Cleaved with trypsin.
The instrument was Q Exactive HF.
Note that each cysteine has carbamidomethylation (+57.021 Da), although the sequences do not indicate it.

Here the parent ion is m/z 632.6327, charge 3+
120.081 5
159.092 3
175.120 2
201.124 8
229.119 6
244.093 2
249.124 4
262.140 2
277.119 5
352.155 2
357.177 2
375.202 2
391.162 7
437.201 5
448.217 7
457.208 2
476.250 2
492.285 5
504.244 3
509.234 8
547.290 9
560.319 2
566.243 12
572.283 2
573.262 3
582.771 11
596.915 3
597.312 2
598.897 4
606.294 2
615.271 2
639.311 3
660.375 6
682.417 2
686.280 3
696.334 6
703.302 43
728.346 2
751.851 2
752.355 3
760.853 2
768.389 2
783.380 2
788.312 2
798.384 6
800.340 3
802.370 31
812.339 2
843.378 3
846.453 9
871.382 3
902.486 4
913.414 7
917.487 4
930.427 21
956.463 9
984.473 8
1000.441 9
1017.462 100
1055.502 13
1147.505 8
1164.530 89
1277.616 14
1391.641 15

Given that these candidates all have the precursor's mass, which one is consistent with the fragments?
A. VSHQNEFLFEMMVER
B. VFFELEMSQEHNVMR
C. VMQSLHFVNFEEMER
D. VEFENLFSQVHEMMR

Which one? D, VEFENLFSQVHEMMR.

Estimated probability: 99%
Peaks accounted for: y1 = 175.120; y3 = 437.201; y4 = 566.243; y5 = 703.302; y5^2 = 352.155; y6 = 802.370; y7 = 930.427; y8 = 1017.462; y8^2 = 509.234; y9 = 1164.530; y9^2 = 582.771; y10 = 1277.616; y10^2 = 639.311; y11^2 = 696.334; y12^2 = 760.853; b2 = 229.119; y5-NH3 = 686.280; y7-NH3^2 = 457.208; y8-NH3 = 1000.441; y9-NH3 = 1147.505; y12-H2O^2 = 751.851; a2 = 201.124; int(EN) = 244.093; int(EF-CO) = 249.124; int(EF) = 277.119; int(ENL) = 357.177; int(NLF) = 375.202; int(FEN) = 391.162; int(LFSQ) = 476.250; int(FENL) = 504.244; Imm-F = 120.081; y12-H2O^2+i = 752.355